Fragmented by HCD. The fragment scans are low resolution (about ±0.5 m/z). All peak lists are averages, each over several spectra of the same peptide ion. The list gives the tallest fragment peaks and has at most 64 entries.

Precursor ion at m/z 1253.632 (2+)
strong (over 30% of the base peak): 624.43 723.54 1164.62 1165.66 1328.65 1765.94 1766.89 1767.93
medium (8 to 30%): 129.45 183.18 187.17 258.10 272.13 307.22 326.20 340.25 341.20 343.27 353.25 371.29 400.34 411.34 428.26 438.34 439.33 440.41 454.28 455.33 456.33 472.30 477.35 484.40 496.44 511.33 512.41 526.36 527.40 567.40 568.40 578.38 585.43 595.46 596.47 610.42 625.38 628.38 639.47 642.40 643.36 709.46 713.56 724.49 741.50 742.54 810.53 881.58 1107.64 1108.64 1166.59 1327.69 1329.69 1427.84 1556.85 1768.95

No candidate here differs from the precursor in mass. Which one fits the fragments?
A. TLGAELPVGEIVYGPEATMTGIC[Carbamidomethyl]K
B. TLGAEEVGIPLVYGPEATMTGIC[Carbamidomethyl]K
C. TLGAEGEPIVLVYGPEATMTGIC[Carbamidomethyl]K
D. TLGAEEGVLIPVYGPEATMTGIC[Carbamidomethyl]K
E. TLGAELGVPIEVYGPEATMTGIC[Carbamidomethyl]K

The answer is E.

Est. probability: 0.99
Ion assignments: 187.17 is a2 | 272.13 is b3 | 307.22 is y2 | 326.20 is b4-NH3 | 343.27 is b4 | 454.28 is b5-H2O | 472.30 is b5 | 477.35 is y4 | 567.40 is b6-H2O | 578.38 is y5 | 585.43 is b6 | 624.43 is b7-H2O | 642.40 is b7 | 643.36 is b7 iso1 | 709.46 is y6 | 713.56 is a8 | 723.54 is b8-H2O | 741.50 is b8 | 810.53 is y7 or a9 | 881.58 is y8 | 1107.64 is y10 | 1164.62 is y11 | 1327.69 is y12 | 1765.94 is y16